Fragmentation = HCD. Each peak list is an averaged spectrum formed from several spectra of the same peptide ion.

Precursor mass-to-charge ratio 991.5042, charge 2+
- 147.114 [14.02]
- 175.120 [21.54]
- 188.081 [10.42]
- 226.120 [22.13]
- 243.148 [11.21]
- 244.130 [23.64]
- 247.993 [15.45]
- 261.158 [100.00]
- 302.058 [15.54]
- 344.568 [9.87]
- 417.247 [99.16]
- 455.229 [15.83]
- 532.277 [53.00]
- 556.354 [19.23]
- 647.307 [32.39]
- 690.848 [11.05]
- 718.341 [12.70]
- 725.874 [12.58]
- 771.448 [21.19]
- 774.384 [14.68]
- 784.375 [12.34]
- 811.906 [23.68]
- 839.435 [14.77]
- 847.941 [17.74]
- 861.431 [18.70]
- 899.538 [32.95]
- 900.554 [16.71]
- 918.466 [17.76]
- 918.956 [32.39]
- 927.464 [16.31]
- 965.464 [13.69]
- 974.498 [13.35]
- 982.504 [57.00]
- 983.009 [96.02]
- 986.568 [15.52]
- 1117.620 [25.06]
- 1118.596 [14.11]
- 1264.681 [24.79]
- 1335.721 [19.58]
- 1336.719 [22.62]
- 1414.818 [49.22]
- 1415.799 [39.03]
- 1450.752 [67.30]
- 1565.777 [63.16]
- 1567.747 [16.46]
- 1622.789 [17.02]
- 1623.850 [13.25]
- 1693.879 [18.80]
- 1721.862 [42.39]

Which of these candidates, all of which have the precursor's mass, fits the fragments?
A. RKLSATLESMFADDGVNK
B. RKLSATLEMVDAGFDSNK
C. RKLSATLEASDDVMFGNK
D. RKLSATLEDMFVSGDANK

(A)

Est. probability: 99%
Annotation:
147.114: y1
243.148: y2-18
244.130: y2-17
261.158: y2
417.247: y4
532.277: y5
556.354: b5
647.307: y6
718.341: y7
725.874: b13^2
774.384: b14-18^2
811.906: b15^2
861.431: b16^2
899.538: b8
900.554: b8 M+1
918.466: b17^2
918.956: b17^2 M+1
982.504: precursor-18^2
983.009: precursor-17^2
986.568: b9
1117.620: b10
1264.681: b11
1335.721: b12
1336.719: b12 M+1
1450.752: b13
1565.777: b14
1622.789: b15
1693.879: a16
1721.862: b16